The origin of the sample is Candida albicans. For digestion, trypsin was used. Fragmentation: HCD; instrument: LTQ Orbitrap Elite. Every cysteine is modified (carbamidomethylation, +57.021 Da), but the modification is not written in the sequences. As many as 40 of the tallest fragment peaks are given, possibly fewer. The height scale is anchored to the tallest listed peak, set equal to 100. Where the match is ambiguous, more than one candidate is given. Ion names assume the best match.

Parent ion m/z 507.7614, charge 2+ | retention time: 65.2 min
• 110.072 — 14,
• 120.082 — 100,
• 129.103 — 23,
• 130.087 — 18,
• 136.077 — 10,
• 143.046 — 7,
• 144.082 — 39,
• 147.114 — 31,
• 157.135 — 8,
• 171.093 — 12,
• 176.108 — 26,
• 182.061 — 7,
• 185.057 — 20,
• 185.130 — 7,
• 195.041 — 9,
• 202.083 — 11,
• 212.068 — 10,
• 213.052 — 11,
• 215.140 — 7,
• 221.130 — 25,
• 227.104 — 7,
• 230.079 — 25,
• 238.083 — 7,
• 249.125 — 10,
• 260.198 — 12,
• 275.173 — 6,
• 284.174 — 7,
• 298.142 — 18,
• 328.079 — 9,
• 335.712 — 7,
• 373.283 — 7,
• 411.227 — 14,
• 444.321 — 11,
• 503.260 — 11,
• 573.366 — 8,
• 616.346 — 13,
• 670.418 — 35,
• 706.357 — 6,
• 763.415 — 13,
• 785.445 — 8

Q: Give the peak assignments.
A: 147.114 = y1 +K, 260.198 = y2 +L, 373.283 = y3 +L, 444.321 = y4 +A, 573.366 = y5 +E, 670.418 = y6 +P, 335.712 = y6^2, 785.445 = y7 +D, 230.079 = b2 +DN, 129.103 = y1-18, 130.087 = y1-17, 212.068 = b2-18, 213.052 = b2-17, 328.079 = b3-17, 202.083 = a2, 298.142 = internal-PEA, 411.227 = internal-PEAL

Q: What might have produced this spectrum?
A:
1. DNDPEALLK	99%
Likely also present: FTFLNNGAK, 2+, precursor 506.27. Ions: 249.125 = b2, 275.173 = y3, 503.260 = y5, 616.346 = y6, 763.415 = y7